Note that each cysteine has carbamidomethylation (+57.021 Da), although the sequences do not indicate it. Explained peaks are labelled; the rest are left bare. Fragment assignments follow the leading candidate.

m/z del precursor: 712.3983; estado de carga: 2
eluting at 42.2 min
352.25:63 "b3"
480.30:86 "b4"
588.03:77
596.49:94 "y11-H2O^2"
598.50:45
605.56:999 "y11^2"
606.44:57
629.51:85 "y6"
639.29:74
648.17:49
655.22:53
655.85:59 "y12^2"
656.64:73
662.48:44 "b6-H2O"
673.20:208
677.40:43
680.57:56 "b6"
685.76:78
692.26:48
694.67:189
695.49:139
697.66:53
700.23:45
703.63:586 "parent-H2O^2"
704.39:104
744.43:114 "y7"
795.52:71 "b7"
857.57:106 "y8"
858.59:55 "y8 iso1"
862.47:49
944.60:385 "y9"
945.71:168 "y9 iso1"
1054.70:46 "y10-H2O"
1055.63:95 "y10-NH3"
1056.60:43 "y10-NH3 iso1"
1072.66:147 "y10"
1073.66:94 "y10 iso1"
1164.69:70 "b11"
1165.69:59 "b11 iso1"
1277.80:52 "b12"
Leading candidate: LTHQSIDNAALLK [confident, 99%]
Chemical formula: C62H106N18O20
Theoretical neutral mass: 1422.7831 Da
Backbone bonds with an ion: 9 of 12
Protein's organism: Staphylococcus aureus
Residues whose order the peaks leave open: N8-L11

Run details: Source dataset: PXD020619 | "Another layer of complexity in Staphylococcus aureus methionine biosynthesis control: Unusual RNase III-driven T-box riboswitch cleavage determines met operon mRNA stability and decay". The biological source of the sample is Staphylococcus aureus subsp. aureus str. Newman. Recorded for this sample: strain: Newman; material: cells; medium: chemically defined medium without methionine; treatment: methionine addition after methionine deprivation; dose: 10 mM methionine; time: 60 min after methionine addition; method: Orbitrap Elite, label-free. The proteins were cleaved with trypsin. The method of fragmentation was CID. Low-resolution MS/MS; allow 0.5 m/z on fragment masses.